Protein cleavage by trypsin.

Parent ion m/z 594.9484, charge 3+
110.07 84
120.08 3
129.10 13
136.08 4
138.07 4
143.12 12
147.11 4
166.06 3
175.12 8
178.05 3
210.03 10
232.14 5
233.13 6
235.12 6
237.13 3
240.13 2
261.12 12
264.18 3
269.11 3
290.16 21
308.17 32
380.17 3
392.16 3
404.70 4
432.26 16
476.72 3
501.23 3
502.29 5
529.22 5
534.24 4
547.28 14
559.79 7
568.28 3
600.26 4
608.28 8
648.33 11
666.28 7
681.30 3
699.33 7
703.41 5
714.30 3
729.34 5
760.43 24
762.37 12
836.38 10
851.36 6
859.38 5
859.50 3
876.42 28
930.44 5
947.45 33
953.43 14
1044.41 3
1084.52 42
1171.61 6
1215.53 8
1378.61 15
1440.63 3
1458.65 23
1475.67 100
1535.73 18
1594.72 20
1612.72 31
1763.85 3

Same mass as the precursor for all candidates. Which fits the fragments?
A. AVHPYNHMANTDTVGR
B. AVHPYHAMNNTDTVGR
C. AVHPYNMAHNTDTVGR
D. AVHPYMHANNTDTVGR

D
b and y ions that find a matching peak: 13 for A, 14 for B, 13 for C and 17 for D.

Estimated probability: 99%
Annotated peaks: 110.07 Imm-H, 136.08 Imm-Y, 143.12 a2, 175.12 y1, 232.14 y2, 233.13 internal PY-CO, 235.12 internal HP, 237.13 internal VH, 261.12 internal PY, 269.11 internal MH, 290.16 b3-H2O, 308.17 b3, 392.16 internal PYM, 432.26 y4, 529.22 internal HPYM, 534.24 y10-NH3(2+), 547.28 y5, 568.28 b5, 600.26 internal PYMHA, 608.28 y11(2+), 648.33 y6, 681.30 y12-NH3(2+), 699.33 b6, 714.30 internal PYMHAN, 729.34 y13-H2O(2+), 762.37 y7, 836.38 b7, 876.42 y8, 947.45 y9, 1084.52 y10, 1378.61 y12, 1458.65 y13-NH3, 1475.67 y13, 1594.72 y14-H2O, 1612.72 y14